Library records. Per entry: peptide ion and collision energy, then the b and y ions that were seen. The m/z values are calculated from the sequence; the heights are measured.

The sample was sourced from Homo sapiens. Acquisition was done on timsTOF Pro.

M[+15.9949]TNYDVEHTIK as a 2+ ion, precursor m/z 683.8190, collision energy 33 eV
mz=249.090 int=35 b2
mz=260.197 int=4 y2
mz=361.245 int=45 y3
mz=363.133 int=93 b3
mz=498.303 int=53 y4
mz=526.197 int=39 b4
mz=627.346 int=100 y5
mz=641.224 int=39 b5
mz=726.414 int=30 y6
mz=740.292 int=4 b6
mz=841.441 int=48 y7
mz=869.335 int=30 b7
mz=1004.505 int=26 y8
mz=1006.393 int=39 b8
mz=1118.548 int=52 y9
mz=1219.595 int=53 y10

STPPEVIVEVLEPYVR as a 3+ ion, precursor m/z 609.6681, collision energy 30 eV
mz=438.253 int=79 y7^2
mz=534.303 int=100 y4
mz=611.304 int=100 b6
mz=663.346 int=65 y5
mz=776.430 int=63 y6
mz=819.959 int=81 y14^2
mz=823.456 int=82 b8
mz=875.499 int=49 y7

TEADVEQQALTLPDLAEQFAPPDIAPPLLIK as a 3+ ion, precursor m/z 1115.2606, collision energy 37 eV
mz=587.366 int=61 y11^2
mz=680.471 int=63 y6
mz=972.427 int=23 b9
mz=1023.070 int=100 y19^2
mz=1085.511 int=35 b10
mz=1130.135 int=72 y21^2
mz=1173.724 int=20 y11
mz=1299.643 int=48 b12

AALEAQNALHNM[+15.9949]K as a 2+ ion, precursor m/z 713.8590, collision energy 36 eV
mz=256.166 int=45 b3
mz=385.208 int=100 b4
mz=408.191 int=44 y3
mz=456.245 int=26 b5
mz=545.250 int=36 y4
mz=698.347 int=22 b7
mz=729.371 int=19 y6
mz=769.384 int=19 b8
mz=843.414 int=48 y7
mz=882.468 int=29 b9
mz=971.473 int=13 y8
mz=1019.527 int=31 b10
mz=1042.510 int=30 y9
mz=1133.570 int=40 b11
mz=1171.552 int=4 y10

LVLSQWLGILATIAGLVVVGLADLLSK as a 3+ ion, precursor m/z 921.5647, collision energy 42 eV
mz=326.244 int=98 b3
mz=727.414 int=100 b6
mz=840.498 int=27 b7
mz=915.551 int=31 y9
mz=1194.724 int=93 b11

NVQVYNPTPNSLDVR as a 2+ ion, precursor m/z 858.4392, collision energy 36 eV
mz=274.187 int=4 y2
mz=342.177 int=100 b3
mz=389.214 int=38 y3
mz=441.246 int=73 b4
mz=604.309 int=38 b5
mz=703.373 int=49 y6
mz=718.352 int=31 b6
mz=800.426 int=51 y7
mz=916.452 int=39 b8
mz=998.527 int=23 y9
mz=1112.569 int=25 y10
mz=1275.633 int=25 y11

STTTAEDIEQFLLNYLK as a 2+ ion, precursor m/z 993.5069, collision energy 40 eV
mz=260.197 int=100 y2
mz=423.260 int=89 y3
mz=462.219 int=68 b5
mz=537.303 int=68 y4
mz=591.262 int=50 b6
mz=650.387 int=71 y5
mz=706.289 int=43 b7
mz=763.471 int=74 y6
mz=819.373 int=82 b8
mz=910.540 int=50 y7
mz=1167.641 int=32 y9
mz=1280.725 int=77 y10

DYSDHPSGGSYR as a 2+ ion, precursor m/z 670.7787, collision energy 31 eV
mz=366.130 int=53 b3
mz=481.157 int=47 b4
mz=482.236 int=52 y4
mz=539.257 int=18 y5
mz=618.215 int=16 b5
mz=626.289 int=22 y6
mz=715.268 int=33 b6
mz=723.342 int=100 y7
mz=802.300 int=4 b7
mz=860.401 int=42 y8
mz=975.428 int=28 y9
mz=1062.460 int=28 y10

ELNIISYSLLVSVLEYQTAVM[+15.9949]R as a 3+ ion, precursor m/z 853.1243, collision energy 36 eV
mz=357.177 int=45 b3
mz=421.223 int=100 y3
mz=470.261 int=78 b4
mz=492.260 int=74 y4
mz=507.240 int=40 y8^2
mz=583.345 int=38 b5
mz=593.308 int=77 y5
mz=613.316 int=30 y10^2
mz=670.377 int=29 b6
mz=721.366 int=43 y6
mz=884.429 int=51 y7
mz=920.472 int=41 b8
mz=988.014 int=33 y17^2
mz=1013.472 int=25 y8
mz=1245.709 int=14 b11
mz=1411.725 int=28 y12

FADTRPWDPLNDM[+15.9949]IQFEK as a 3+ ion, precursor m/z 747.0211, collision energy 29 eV
mz=276.145 int=55 y4^2
mz=423.224 int=53 y3
mz=437.714 int=59 b7^2
mz=495.227 int=62 b8^2
mz=520.740 int=100 y8^2
mz=543.754 int=67 b9^2
mz=551.282 int=59 y4
mz=591.289 int=44 b5
mz=600.296 int=48 b10^2
mz=625.808 int=58 y10^2
mz=657.317 int=29 b11^2
mz=811.402 int=43 y6
mz=824.887 int=47 y13^2
mz=908.920 int=13 b15^2
mz=926.429 int=29 y7
mz=953.462 int=43 y15^2
mz=989.448 int=33 b8
mz=1040.472 int=26 y8
mz=1046.494 int=48 y17^2
mz=1046.975 int=45 b17^2
mz=1086.500 int=23 b9
mz=1153.556 int=49 y9

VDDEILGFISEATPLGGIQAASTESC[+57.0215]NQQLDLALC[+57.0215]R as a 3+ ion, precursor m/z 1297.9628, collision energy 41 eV
mz=459.172 int=100 b4
mz=519.271 int=68 y4
mz=572.256 int=86 b5
mz=685.340 int=20 b6
mz=1002.514 int=65 b9
mz=1302.131 int=58 y24^2
mz=1445.687 int=79 y27^2

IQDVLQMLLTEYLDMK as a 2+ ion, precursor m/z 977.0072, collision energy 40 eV
mz=242.150 int=88 b2
mz=357.177 int=38 b3
mz=393.180 int=39 y3
mz=456.245 int=100 b4
mz=697.388 int=67 b6
mz=899.418 int=52 y7
mz=941.512 int=52 b8
mz=1012.502 int=56 y8
mz=1054.597 int=38 b9
mz=1256.626 int=49 y10

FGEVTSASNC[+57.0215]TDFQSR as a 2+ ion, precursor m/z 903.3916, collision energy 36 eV
mz=262.151 int=69 y2
mz=334.140 int=100 b3
mz=433.208 int=78 b4
mz=534.256 int=65 b5
mz=621.288 int=44 b6
mz=652.305 int=46 y5
mz=753.353 int=16 y6
mz=779.357 int=19 b8
mz=893.400 int=39 b9
mz=1053.431 int=36 b10
mz=1114.458 int=32 y9
mz=1185.495 int=51 y10
mz=1373.575 int=71 y12